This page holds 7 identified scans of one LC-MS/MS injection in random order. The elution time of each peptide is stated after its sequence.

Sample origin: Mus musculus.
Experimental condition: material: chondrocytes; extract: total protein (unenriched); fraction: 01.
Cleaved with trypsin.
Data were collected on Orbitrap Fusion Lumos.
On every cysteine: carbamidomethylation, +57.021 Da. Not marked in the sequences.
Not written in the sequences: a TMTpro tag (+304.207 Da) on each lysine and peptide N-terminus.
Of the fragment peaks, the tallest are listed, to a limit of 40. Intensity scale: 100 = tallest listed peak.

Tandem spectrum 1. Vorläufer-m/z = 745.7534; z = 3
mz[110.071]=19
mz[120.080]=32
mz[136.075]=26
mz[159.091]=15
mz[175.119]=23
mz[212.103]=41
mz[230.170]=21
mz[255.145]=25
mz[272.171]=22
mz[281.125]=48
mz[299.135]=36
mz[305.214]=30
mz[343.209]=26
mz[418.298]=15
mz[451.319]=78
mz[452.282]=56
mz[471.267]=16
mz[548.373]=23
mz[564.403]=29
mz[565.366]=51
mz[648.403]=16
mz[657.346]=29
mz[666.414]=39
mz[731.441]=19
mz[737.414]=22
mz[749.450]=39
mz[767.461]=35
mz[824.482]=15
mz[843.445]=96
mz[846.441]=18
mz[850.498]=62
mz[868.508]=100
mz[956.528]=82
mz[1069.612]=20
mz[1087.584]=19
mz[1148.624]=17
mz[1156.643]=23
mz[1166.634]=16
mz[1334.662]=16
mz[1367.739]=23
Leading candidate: FLTTTPNSLLVSWQAPR, probability 99%
Marked peaks:
mz[110.071]=19 [?]
mz[120.080]=32 [F immonium]
mz[136.075]=26 [?]
mz[159.091]=15 [W immonium]
mz[175.119]=23 [y_1+]
mz[212.103]=41 [PN internal]
mz[230.170]=21 [?]
mz[255.145]=25 [y_2-NH3+]
mz[272.171]=22 [y_2+]
mz[281.125]=48 [PNS-H2O internal]
mz[299.135]=36 [PNS internal]
mz[305.214]=30 [tag ion]
mz[343.209]=26 [y_3+]
mz[418.298]=15 [?]
mz[451.319]=78 [?]
mz[452.282]=56 [b_1+]
mz[471.267]=16 [y_4+]
mz[548.373]=23 [?]
mz[564.403]=29 [?]
mz[565.366]=51 [b_2+]
mz[648.403]=16 [b_3-H2O+]
mz[657.346]=29 [y_5+]
mz[666.414]=39 [b_3+]
mz[731.441]=19 [?]
mz[737.414]=22 [?]
mz[749.450]=39 [b_4-H2O+]
mz[767.461]=35 [b_4+]
mz[824.482]=15 [?]
mz[843.445]=96 [y_7+]
mz[846.441]=18 [?]
mz[850.498]=62 [b_5-H2O+]
mz[868.508]=100 [b_5+]
mz[956.528]=82 [y_8+]
mz[1069.612]=20 [y_9+]
mz[1087.584]=19 [?]
mz[1148.624]=17 [b_8-H2O+]
mz[1156.643]=23 [y_10+]
mz[1166.634]=16 [b_8+]
mz[1334.662]=16 [?]
mz[1367.739]=23 [y_12+]
Retention time: 116.4 min

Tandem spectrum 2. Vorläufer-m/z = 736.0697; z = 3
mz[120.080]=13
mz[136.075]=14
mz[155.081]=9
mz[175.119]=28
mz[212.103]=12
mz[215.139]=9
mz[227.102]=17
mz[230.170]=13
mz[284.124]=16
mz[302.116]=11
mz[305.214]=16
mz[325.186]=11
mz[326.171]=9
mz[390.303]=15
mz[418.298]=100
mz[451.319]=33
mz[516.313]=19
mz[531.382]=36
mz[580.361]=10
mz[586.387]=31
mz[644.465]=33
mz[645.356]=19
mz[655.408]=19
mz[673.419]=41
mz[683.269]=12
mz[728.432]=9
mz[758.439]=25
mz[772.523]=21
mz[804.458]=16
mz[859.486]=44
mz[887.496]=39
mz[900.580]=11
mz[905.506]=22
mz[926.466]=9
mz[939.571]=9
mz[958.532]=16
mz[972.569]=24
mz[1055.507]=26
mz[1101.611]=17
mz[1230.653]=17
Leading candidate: IPASMTAEELTLEILDR, probability 99%
Marked peaks:
mz[120.080]=13 [?]
mz[136.075]=14 [?]
mz[155.081]=9 [?]
mz[175.119]=28 [y_1+]
mz[212.103]=12 [?]
mz[215.139]=9 [LT internal]
mz[227.102]=17 [?]
mz[230.170]=13 [?]
mz[284.124]=16 [?]
mz[302.116]=11 [?]
mz[305.214]=16 [tag ion]
mz[325.186]=11 [?]
mz[326.171]=9 [?]
mz[390.303]=15 [a_1+]
mz[418.298]=100 [b_1+]
mz[451.319]=33 [?]
mz[516.313]=19 [y_4+]
mz[531.382]=36 [?]
mz[580.361]=10 [?]
mz[586.387]=31 [b_3+]
mz[644.465]=33 [?]
mz[645.356]=19 [y_5+]
mz[655.408]=19 [b_4-H2O+]
mz[673.419]=41 [b_4+]
mz[683.269]=12 [?]
mz[728.432]=9 [?]
mz[758.439]=25 [y_6+]
mz[772.523]=21 [?]
mz[804.458]=16 [b_5+]
mz[859.486]=44 [y_7+]
mz[887.496]=39 [b_6-H2O+]
mz[900.580]=11 [?]
mz[905.506]=22 [b_6+]
mz[926.466]=9 [?]
mz[939.571]=9 [?]
mz[958.532]=16 [b_7-H2O+]
mz[972.569]=24 [y_8+]
mz[1055.507]=26 [?]
mz[1101.611]=17 [y_9+]
mz[1230.653]=17 [y_10+]
Retention time: 125.6 min

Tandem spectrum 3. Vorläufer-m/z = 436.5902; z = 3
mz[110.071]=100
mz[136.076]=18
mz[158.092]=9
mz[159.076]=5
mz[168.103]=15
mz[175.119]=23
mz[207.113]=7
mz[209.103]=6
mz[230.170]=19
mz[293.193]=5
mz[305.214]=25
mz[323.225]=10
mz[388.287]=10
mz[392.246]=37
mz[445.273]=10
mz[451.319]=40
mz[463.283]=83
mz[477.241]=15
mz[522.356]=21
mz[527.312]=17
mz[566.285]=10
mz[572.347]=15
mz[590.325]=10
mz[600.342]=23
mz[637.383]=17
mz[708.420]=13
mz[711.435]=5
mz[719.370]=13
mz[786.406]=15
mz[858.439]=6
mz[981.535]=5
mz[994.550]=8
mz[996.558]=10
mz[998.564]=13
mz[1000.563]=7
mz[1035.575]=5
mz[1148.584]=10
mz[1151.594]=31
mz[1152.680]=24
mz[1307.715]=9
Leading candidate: GTHAGEK, probability 95%
Marked peaks:
mz[110.071]=100 [H immonium]
mz[136.076]=18 [?]
mz[158.092]=9 [?]
mz[159.076]=5 [?]
mz[168.103]=15 [?]
mz[175.119]=23 [?]
mz[207.113]=7 [?]
mz[209.103]=6 [HA internal]
mz[230.170]=19 [?]
mz[293.193]=5 [?]
mz[305.214]=25 [tag ion]
mz[323.225]=10 [?]
mz[388.287]=10 [?]
mz[392.246]=37 [?]
mz[445.273]=10 [b_2-H2O+]
mz[451.319]=40 [y_1+]
mz[463.283]=83 [b_2+]
mz[477.241]=15 [?]
mz[522.356]=21 [?]
mz[527.312]=17 [?]
mz[566.285]=10 [?]
mz[572.347]=15 [a_3+]
mz[590.325]=10 [?]
mz[600.342]=23 [b_3+]
mz[637.383]=17 [y_3+]
mz[708.420]=13 [y_4+]
mz[711.435]=5 [?]
mz[719.370]=13 [?]
mz[786.406]=15 [?]
mz[858.439]=6 [?]
mz[981.535]=5 [?]
mz[994.550]=8 [?]
mz[996.558]=10 [?]
mz[998.564]=13 [?]
mz[1000.563]=7 [?]
mz[1035.575]=5 [?]
mz[1148.584]=10 [?]
mz[1151.594]=31 [?]
mz[1152.680]=24 [?]
mz[1307.715]=9 [?]
Retention time: 24.3 min

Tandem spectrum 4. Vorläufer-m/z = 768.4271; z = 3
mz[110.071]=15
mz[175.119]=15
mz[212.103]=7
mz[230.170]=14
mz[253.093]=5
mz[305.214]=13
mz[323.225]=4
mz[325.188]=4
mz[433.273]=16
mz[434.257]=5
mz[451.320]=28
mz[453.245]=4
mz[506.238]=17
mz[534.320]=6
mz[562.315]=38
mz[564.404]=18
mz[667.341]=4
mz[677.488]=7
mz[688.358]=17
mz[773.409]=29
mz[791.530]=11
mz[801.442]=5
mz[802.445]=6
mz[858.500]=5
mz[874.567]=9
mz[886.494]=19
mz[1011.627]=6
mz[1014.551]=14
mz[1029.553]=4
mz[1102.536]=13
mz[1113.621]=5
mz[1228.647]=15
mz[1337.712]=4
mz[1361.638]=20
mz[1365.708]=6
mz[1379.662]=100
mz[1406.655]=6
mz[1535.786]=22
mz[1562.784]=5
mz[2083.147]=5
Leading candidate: QEPNLQVDHM(ox)NLLK, probability 99%
Marked peaks:
mz[110.071]=15 [H immonium]
mz[175.119]=15 [?]
mz[212.103]=7 [PN internal]
mz[230.170]=14 [?]
mz[253.093]=5 [DH internal]
mz[305.214]=13 [tag ion]
mz[323.225]=4 [?]
mz[325.188]=4 [PNL internal]
mz[433.273]=16 [b_1+]
mz[434.257]=5 [?]
mz[451.320]=28 [y_1+]
mz[453.245]=4 [PNLQ internal]
mz[506.238]=17 [?]
mz[534.320]=6 [a_2+]
mz[562.315]=38 [b_2+]
mz[564.404]=18 [y_2+]
mz[667.341]=4 [PNLQVD internal]
mz[677.488]=7 [y_3+]
mz[688.358]=17 [?]
mz[773.409]=29 [b_4+]
mz[791.530]=11 [y_4+]
mz[801.442]=5 [?]
mz[802.445]=6 [?]
mz[858.500]=5 [a_5+]
mz[874.567]=9 [y_5-CH4SO+]
mz[886.494]=19 [b_5+]
mz[1011.627]=6 [y_6-CH4SO+]
mz[1014.551]=14 [b_6+]
mz[1029.553]=4 [?]
mz[1102.536]=13 [?]
mz[1113.621]=5 [b_7+]
mz[1228.647]=15 [b_8+]
mz[1337.712]=4 [a_9+]
mz[1361.638]=20 [?]
mz[1365.708]=6 [b_9+]
mz[1379.662]=100 [?]
mz[1406.655]=6 [?]
mz[1535.786]=22 [?]
mz[1562.784]=5 [b_11-CH4SO+]
mz[2083.147]=5 [?]
Retention time: 73.3 min

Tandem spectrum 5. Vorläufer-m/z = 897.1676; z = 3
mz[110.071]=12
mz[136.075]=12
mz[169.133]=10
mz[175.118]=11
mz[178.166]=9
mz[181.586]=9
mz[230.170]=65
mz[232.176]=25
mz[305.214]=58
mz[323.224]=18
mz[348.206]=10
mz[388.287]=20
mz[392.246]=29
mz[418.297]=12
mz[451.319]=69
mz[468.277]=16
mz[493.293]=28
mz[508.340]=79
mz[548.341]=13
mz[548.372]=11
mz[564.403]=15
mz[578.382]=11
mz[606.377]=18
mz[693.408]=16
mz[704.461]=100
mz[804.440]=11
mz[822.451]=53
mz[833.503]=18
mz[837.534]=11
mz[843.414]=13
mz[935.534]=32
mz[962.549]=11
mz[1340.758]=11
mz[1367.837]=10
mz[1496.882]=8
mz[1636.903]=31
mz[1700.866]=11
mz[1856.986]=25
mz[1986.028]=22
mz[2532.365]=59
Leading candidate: STISEIKECAEEPVGK, probability 99%
Marked peaks:
mz[110.071]=12 [?]
mz[136.075]=12 [?]
mz[169.133]=10 [?]
mz[175.118]=11 [?]
mz[178.166]=9 [?]
mz[181.586]=9 [?]
mz[230.170]=65 [?]
mz[232.176]=25 [?]
mz[305.214]=58 [tag ion]
mz[323.224]=18 [?]
mz[348.206]=10 [?]
mz[388.287]=20 [?]
mz[392.246]=29 [b_1+]
mz[418.297]=12 [?]
mz[451.319]=69 [y_1+]
mz[468.277]=16 [?]
mz[493.293]=28 [b_2+]
mz[508.340]=79 [y_2+]
mz[548.341]=13 [?]
mz[548.372]=11 [?]
mz[564.403]=15 [?]
mz[578.382]=11 [a_3+]
mz[606.377]=18 [b_3+]
mz[693.408]=16 [b_4+]
mz[704.461]=100 [y_4+]
mz[804.440]=11 [b_5-H2O+]
mz[822.451]=53 [b_5+]
mz[833.503]=18 [y_5+]
mz[837.534]=11 [?]
mz[843.414]=13 [?]
mz[935.534]=32 [b_6+]
mz[962.549]=11 [y_6+]
mz[1340.758]=11 [?]
mz[1367.837]=10 [b_7+]
mz[1496.882]=8 [b_8+]
mz[1636.903]=31 [?]
mz[1700.866]=11 [?]
mz[1856.986]=25 [b_11+]
mz[1986.028]=22 [b_12+]
mz[2532.365]=59 [?]
Retention time: 82.7 min

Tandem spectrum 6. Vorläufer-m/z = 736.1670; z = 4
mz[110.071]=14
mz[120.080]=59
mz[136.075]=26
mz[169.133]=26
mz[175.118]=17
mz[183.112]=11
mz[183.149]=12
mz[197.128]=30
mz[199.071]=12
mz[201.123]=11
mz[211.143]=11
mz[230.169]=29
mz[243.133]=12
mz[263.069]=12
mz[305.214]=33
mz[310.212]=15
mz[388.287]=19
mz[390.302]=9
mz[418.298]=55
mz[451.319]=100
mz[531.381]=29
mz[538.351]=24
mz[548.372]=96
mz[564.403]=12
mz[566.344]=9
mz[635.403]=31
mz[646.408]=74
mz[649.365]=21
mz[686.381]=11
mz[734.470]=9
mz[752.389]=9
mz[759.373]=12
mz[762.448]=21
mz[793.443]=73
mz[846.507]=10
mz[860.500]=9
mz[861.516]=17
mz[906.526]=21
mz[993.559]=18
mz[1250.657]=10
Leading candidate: LIDM(ox)LSEAGLPVIEATSFVSPK, probability 99%
Marked peaks:
mz[110.071]=14 [?]
mz[120.080]=59 [F immonium]
mz[136.075]=26 [?]
mz[169.133]=26 [PV-CO internal]
mz[175.118]=17 [?]
mz[183.112]=11 [LS-H2O internal]
mz[183.149]=12 [LP-CO internal]
mz[197.128]=30 [PV internal]
mz[199.071]=12 [?]
mz[201.123]=11 [LS internal]
mz[211.143]=11 [LP internal]
mz[230.169]=29 [?]
mz[243.133]=12 [IE internal]
mz[263.069]=12 [DM(ox) internal]
mz[305.214]=33 [tag ion]
mz[310.212]=15 [LPV internal]
mz[388.287]=19 [?]
mz[390.302]=9 [a_1+]
mz[418.298]=55 [b_1+]
mz[451.319]=100 [y_1+]
mz[531.381]=29 [b_2+]
mz[538.351]=24 [?]
mz[548.372]=96 [y_2+]
mz[564.403]=12 [?]
mz[566.344]=9 [?]
mz[635.403]=31 [y_3+]
mz[646.408]=74 [b_3+]
mz[649.365]=21 [?]
mz[686.381]=11 [?]
mz[734.470]=9 [y_4+]
mz[752.389]=9 [?]
mz[759.373]=12 [?]
mz[762.448]=21 [?]
mz[793.443]=73 [b_4+]
mz[846.507]=10 [?]
mz[860.500]=9 [?]
mz[861.516]=17 [?]
mz[906.526]=21 [b_5+]
mz[993.559]=18 [b_6+]
mz[1250.657]=10 [b_9+]
Retention time: 128.6 min

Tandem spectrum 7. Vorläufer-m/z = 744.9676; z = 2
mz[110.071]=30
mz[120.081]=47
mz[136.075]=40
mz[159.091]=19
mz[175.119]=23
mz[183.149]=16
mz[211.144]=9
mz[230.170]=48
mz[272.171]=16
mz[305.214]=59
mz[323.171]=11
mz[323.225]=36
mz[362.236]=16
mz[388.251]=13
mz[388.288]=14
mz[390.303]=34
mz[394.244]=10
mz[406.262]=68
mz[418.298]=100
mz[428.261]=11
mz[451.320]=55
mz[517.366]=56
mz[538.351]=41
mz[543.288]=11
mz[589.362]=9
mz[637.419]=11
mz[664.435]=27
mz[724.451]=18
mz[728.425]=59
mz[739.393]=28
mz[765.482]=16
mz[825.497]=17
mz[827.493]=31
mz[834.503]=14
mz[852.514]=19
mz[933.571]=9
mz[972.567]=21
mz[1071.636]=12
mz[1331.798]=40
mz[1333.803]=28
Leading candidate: LVFTSVSK, probability 99%
Marked peaks:
mz[110.071]=30 [?]
mz[120.081]=47 [F immonium]
mz[136.075]=40 [?]
mz[159.091]=19 [?]
mz[175.119]=23 [?]
mz[183.149]=16 [?]
mz[211.144]=9 [?]
mz[230.170]=48 [?]
mz[272.171]=16 [?]
mz[305.214]=59 [tag ion]
mz[323.171]=11 [?]
mz[323.225]=36 [?]
mz[362.236]=16 [?]
mz[388.251]=13 [?]
mz[388.288]=14 [?]
mz[390.303]=34 [a_1+]
mz[394.244]=10 [?]
mz[406.262]=68 [?]
mz[418.298]=100 [b_1+]
mz[428.261]=11 [?]
mz[451.320]=55 [y_1+]
mz[517.366]=56 [b_2+]
mz[538.351]=41 [y_2+]
mz[543.288]=11 [?]
mz[589.362]=9 [?]
mz[637.419]=11 [y_3+]
mz[664.435]=27 [b_3+]
mz[724.451]=18 [y_4+]
mz[728.425]=59 [?]
mz[739.393]=28 [?]
mz[765.482]=16 [b_4+]
mz[825.497]=17 [y_5+]
mz[827.493]=31 [?]
mz[834.503]=14 [b_5-H2O+]
mz[852.514]=19 [b_5+]
mz[933.571]=9 [b_6-H2O+]
mz[972.567]=21 [y_6+]
mz[1071.636]=12 [y_7+]
mz[1331.798]=40 [?]
mz[1333.803]=28 [?]
Retention time: 89.7 min